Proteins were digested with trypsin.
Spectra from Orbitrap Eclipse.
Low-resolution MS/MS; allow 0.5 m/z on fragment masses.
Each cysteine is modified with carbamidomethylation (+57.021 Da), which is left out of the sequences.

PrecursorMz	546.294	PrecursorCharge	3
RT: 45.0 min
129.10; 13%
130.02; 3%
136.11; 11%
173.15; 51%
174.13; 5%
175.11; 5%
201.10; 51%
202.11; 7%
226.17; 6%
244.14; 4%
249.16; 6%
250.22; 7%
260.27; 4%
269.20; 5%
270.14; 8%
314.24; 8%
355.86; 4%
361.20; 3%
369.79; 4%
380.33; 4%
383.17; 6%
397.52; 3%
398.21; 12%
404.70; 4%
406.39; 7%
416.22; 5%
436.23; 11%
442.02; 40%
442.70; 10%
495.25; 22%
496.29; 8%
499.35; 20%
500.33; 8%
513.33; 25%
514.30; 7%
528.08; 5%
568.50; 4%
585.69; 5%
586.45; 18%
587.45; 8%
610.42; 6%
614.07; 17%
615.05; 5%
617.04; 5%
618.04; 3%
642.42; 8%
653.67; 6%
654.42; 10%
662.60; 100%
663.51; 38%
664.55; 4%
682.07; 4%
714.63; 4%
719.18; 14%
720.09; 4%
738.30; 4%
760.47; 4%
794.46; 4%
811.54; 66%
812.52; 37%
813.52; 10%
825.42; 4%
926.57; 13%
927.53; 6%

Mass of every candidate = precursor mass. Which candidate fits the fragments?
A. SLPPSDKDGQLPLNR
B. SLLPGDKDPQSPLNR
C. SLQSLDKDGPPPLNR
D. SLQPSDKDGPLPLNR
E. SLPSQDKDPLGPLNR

Option B: SLLPGDKDPQSPLNR. Matched b and y ions: 8 for A, 17 for B, 9 for C, 10 for D and 9 for E.

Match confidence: high
Fragment annotation: 175.11 = y1, 499.35 = y4, 250.22 = y4++, 586.45 = y5, 811.54 = y7, 406.39 = y7++, 926.57 = y8, 528.08 = y9++, 614.07 = y11++, 662.60 = y12++, 442.02 = y12+++, 719.18 = y13++, 201.10 = b2, 314.24 = b3, 794.46 = y7-NH3, 173.15 = a2, 500.33 = y4 isotope, 587.45 = y5 isotope, 812.52 = y7 isotope, 927.53 = y8 isotope